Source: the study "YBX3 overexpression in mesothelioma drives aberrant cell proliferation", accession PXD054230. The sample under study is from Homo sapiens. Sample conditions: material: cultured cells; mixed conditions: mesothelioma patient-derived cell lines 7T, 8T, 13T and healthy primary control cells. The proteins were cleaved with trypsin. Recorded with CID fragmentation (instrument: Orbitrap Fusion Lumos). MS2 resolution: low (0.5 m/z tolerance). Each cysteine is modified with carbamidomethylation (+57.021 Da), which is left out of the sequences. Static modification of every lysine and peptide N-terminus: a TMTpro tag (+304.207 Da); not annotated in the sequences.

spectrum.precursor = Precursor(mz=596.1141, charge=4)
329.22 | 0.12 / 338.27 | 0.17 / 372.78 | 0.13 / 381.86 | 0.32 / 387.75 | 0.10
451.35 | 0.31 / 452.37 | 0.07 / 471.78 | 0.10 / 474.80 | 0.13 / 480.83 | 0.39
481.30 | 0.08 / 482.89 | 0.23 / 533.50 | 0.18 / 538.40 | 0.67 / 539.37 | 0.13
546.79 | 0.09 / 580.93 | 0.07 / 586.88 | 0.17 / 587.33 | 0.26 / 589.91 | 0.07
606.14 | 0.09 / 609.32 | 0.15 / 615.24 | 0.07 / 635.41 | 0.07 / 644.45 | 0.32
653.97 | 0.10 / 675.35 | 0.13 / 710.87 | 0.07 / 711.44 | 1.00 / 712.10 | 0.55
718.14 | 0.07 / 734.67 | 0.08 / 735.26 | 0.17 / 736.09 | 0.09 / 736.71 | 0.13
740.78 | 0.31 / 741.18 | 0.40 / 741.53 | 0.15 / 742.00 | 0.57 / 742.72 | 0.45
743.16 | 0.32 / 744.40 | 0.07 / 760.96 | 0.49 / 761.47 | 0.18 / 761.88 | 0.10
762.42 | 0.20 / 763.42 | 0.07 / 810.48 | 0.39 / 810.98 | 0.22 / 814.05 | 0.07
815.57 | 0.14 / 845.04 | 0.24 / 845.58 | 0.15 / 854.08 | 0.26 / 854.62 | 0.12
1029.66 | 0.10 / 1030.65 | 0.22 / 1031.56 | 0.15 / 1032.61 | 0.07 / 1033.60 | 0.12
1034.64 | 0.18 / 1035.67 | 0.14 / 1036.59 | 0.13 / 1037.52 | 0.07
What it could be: {"NKITLQDVVSHSK": 0.99}
Modified residues: only the fixed ones
Elemental formula: C87[13C]21H184N22[15N]6O30
Calculated mass: 2380.4260 Da
Mass error: +0.6 ppm
Taxon: Homo sapiens
Observed mass: 2380.427 Da
Residues the ladder does not order: N1-I3
Fragment matches: y1 at 451.35 | y2 at 538.40 | y3 at 675.35 | y3++ at 338.27 | y4 at 762.42 | y4++ at 381.86 | y6++ at 480.83 | b3++ at 482.89 | b4++ at 533.50 | b5++ at 589.91 | b6++ at 653.97 | b7++ at 711.44 | b8++ at 760.96 | b9++ at 810.48 | b10++ at 854.08 | b12+++ at 644.45 | b10-H2O++ at 845.04 | y1 M+1 at 452.37 | y2 M+1 at 539.37 | y4 M+1 at 763.42